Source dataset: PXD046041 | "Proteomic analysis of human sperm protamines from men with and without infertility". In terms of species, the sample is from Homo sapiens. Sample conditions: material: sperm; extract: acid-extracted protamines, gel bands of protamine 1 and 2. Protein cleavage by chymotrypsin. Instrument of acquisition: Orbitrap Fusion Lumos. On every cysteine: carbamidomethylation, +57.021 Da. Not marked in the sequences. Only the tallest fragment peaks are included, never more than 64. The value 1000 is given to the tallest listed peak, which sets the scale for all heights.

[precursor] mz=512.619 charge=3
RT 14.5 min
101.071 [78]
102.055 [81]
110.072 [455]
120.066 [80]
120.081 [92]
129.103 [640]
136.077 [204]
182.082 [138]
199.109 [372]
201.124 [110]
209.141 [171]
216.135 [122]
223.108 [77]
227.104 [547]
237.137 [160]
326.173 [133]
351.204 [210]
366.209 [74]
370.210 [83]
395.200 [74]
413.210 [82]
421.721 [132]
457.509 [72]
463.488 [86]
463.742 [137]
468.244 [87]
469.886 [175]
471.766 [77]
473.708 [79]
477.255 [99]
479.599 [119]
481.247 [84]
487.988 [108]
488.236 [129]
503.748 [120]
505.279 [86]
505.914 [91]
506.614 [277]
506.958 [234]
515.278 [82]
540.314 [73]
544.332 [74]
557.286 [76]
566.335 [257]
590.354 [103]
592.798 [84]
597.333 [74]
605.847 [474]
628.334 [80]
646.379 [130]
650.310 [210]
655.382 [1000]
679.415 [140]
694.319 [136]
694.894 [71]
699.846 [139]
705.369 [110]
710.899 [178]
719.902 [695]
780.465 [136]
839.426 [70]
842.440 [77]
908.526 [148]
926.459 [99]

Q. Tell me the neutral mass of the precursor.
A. 1534.835 Da, the result of (m/z minus 1.00728) times 3.

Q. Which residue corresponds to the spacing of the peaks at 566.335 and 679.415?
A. The observed gap, 113.080, agrees with the residue mass of leucine or isoleucine (L/I), 113.084.

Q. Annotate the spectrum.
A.
| m/z | ion |
|---|---|
| 223.108 | y2 |
| 351.204 | y3 |
| 566.335 | y5 |
| 679.415 | y6 |
| 780.465 | y7 |
| 908.526 | y9 |
| 605.847 | y12^2 |
| 655.382 | y13^2 |
| 719.902 | y14^2 |
| 227.104 | b2 |
| 326.173 | b3 |
| 413.210 | b4 |
| 628.334 | b6 |
| 597.333 | y12-NH3^2 |
| 646.379 | y13-H2O^2 |
| 710.899 | y14-H2O^2 |
| 839.426 | b9-H2O |
| 477.255 | b10-NH3^2 |
| 199.109 | a2 |
| 506.614 | precursor-H2O^3 |
| 201.124 | internal IS |
| 216.135 | internal SK |
| 102.055 | E immonium |
| 120.081 | F immonium |
| 506.958 | precursor-H2O^3 iso1 |

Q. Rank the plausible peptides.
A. PEVSSKGATISKKGF - confident, 99%

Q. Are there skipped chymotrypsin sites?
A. None.

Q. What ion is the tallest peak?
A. Ion y13^2 is the peak at m/z 655.382: the last 13 residues (VSSKGATISKKGF), charge 2+.

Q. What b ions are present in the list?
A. b2, b3, b4 and b6.

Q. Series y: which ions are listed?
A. y2, y3, y5, y6, y7, y9, y12, y13 and y14.